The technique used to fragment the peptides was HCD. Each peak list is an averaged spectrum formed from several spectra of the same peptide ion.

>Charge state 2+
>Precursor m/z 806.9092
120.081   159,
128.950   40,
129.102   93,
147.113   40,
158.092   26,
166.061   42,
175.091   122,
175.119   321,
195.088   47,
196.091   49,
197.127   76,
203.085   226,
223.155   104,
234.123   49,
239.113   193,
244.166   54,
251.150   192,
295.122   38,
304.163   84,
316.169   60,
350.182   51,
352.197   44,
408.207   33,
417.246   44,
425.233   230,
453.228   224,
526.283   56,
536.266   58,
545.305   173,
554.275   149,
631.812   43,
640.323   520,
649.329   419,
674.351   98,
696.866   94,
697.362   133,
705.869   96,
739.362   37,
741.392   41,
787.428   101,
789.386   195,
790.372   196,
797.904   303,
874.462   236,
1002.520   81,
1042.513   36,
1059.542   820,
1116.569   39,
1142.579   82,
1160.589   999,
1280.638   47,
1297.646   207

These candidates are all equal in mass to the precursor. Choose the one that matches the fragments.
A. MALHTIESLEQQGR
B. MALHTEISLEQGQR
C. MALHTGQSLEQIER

Option C, MALHTGQSLEQIER.

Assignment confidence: almost certain, 99%
Interpreted peaks: [(158.092, "y1-NH3"), (175.091, "a2"), (175.119, "y1"), (203.085, "b2"), (223.155, "LH-CO internal"), (239.113, "HT internal"), (251.150, "LH internal"), (304.163, "y2"), (316.169, "b3"), (352.197, "LHT internal"), (417.246, "y3"), (425.233, "a4"), (453.228, "b4"), (526.283, "a5"), (536.266, "b5-H2O"), (545.305, "y4"), (554.275, "b5"), (640.323, "y11-H2O^2"), (649.329, "y11^2"), (674.351, "y5"), (696.866, "y12-H2O^2"), (697.362, "y12-NH3^2"), (705.869, "y12^2"), (739.362, "b7"), (741.392, "y13^2"), (787.428, "y6"), (797.904, "p-H2O^2"), (874.462, "y7"), (1002.520, "y8"), (1042.513, "y9-NH3"), (1059.542, "y9"), (1142.579, "y10-H2O"), (1160.589, "y10"), (1297.646, "y11")]